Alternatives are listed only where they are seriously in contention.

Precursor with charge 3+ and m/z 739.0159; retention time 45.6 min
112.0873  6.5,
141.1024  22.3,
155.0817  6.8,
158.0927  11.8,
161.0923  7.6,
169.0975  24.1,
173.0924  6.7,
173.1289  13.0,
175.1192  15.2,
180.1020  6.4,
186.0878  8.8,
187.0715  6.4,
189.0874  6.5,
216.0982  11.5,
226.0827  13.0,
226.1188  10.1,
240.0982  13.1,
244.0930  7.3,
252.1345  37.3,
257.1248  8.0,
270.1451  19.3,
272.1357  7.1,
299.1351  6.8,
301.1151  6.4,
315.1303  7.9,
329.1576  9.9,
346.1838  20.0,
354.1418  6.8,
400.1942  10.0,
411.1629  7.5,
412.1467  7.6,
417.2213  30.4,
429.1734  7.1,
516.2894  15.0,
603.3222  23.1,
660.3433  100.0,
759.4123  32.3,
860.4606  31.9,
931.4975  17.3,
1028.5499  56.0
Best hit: TSQQNGEQANEPATVGSVAGGGR
Confidence: 0.99
Modifications: none
Elemental formula: C87H143N31O37
Calculated mass: 2214.0261 Da
Bonds covered: 11 of 22
Organism: Drosophila melanogaster
Annotated peaks: immonium R-NH3 (112.0873), int PA-CO (141.1024), int AT-H2O (155.0817), y1-NH3 (158.0927), a2 (161.0923), int PA (169.0975), int AT (173.0924), y1 (175.1192), int AN (186.0878), int GE (187.0715), b2 (189.0874), int SQ (216.0982), int NE-H2O (226.0827), int NE (244.0930), int PAT-H2O (252.1345), int QQ (257.1248), int PAT (270.1451), y3-NH3 (272.1357), b3-H2O (299.1351), int NGE (301.1151), int GEQ (315.1303), y4-NH3 (329.1576), y4 (346.1838), y5-NH3 (400.1942), y5 (417.2213), int QNGE (429.1734), y6 (516.2894), y7 (603.3222), y8 (660.3433), y9 (759.4123), y10 (860.4606), y11 (931.4975), y12 (1028.5499)

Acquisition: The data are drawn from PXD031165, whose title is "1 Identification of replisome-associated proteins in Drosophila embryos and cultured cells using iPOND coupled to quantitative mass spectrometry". organism=Drosophila melanogaster. Experimental condition: extract: iPOND streptavidin pull-down of EdU-labelled nascent chromatin; multiplexed conditions: EdU pulse and thymidine chase replicates. The digestion used trypsin. Tandem mass spectra were obtained by HCD.